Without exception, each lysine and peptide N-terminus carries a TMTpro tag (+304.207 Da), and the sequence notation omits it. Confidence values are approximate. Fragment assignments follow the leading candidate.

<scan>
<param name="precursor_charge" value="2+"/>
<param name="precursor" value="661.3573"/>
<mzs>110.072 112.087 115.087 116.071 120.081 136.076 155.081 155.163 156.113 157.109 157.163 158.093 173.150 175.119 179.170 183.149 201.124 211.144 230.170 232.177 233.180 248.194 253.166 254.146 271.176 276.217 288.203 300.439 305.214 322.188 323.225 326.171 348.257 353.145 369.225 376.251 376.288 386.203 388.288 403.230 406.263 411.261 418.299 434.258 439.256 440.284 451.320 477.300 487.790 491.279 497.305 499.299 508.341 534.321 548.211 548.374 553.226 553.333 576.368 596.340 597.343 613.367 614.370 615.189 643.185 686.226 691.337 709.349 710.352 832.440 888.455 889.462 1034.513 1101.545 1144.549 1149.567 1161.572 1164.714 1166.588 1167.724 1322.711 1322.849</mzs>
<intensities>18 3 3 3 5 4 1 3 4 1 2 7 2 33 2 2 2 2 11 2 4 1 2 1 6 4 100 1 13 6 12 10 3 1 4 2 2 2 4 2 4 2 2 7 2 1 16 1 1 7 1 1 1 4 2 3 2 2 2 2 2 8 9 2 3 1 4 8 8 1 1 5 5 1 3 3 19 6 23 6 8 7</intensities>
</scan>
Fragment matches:
175.119 y1 +R
288.203 y2 +I
403.230 y3 +D
613.367 y5 +PL
888.455 y7 +GW(+31.99)
434.258 b1 +E
491.279 b2 +G
709.349 b3 +W(+31.99)
1034.513 b6 +PLD
157.109 y1-H2O
158.093 y1-NH3
271.176 y2-NH3
386.203 y3-NH3
596.340 y5-NH3
691.337 b3-H2O
406.263 a1
326.171 PLD internal
439.256 PLDI internal
112.087 immonium R-NH3
305.214 tag ion
Best hit: EGW(+31.99)PLDIR - 0.90
Mods: dioxidation on W3
Monoisotopic mass: 1320.6999 Da
Precursor error: +0.1 ppm
Share of listed intensity explained: 46%
Bonds covered: 6 of 7
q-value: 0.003
Source protein: Aconitate hydratase, mitochondrial (ACO2, Q99798)
Species: Homo sapiens
Precursor neutral mass: 1320.700 Da
Order not fixed by the main ion series: P4-L5

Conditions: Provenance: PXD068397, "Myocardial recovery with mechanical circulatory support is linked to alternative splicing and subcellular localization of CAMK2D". Sample source (organism): Homo sapiens. Digestion was done with trypsin. Spectra from Q Exactive HF-X. Fragment peaks have been charge-reduced to 1+ wherever their charge could be determined.